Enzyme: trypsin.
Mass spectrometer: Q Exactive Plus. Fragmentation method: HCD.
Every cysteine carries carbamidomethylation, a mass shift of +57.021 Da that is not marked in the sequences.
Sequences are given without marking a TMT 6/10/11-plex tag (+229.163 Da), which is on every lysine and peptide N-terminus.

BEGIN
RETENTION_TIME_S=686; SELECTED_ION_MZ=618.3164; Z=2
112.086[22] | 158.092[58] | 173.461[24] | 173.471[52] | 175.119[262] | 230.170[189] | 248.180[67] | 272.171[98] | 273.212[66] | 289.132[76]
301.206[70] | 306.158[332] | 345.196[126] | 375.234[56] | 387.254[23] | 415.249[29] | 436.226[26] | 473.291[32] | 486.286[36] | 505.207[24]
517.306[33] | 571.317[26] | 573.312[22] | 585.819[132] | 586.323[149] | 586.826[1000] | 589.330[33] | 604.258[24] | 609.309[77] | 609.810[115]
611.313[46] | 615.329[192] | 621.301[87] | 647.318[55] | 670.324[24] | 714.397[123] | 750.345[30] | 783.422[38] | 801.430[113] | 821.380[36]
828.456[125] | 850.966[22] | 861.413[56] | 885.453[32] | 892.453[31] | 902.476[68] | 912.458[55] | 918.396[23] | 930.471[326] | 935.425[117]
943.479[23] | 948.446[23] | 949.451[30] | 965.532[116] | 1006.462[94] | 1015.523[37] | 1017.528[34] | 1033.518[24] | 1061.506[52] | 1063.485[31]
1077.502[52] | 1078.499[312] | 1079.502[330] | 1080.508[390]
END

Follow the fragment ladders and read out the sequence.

Neutral mass 1234.618 Da (precursor m/z 618.3164, 2+).

y series | from C-terminus | start H2O + H+ (19.018):
y1 175.119: +156.101 = R
y2 306.158: +131.039 = M
y ion 621.301: +315.143 = unidentified residues
y ion 750.345: +129.044 = E
y ion 821.380: +71.035 = A
y ion 935.425: +114.045 = N
Interval from the last y ion to the full peptide (MH+): 300.20 = A with the terminal +229.16

Here is the b series, read from the N-terminus and starting from a proton (1.007):
b1 301.206: +300.199 = A with the terminal +229.16
b2 415.249: +114.043 = N
b3 486.286: +71.037 = A
b4 615.329: +129.043 = E
b5 714.397: +99.068 = V
b6 801.430: +87.033 = S
b7 930.471: +129.041 = E
b8 1061.506: +131.035 = M
MH+ less water exceeds the last b ion by 156.11, corresponding to R

We match the spectrum to ANAEVSEMR, calculated mass 1234.618 Da.

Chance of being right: 0.99
Peaks accounted for:
112.086  immonium R-NH3
158.092  y1-NH3
175.119  y1
230.170  cleaved tag
273.212  a1
289.132  y2-NH3
301.206  b1
306.158  y2
387.254  a2
415.249  b2
486.286  b3
505.207  y4-NH3
609.309  precursor-H2O++
609.810  precursor-H2O++ iso1
615.329  b4
621.301  y5
714.397  b5
750.345  y6
783.422  b6-H2O
801.430  b6
821.380  y7
902.476  a7
912.458  b7-H2O
918.396  y8-NH3
930.471  b7
935.425  y8
1033.518  a8
1061.506  b8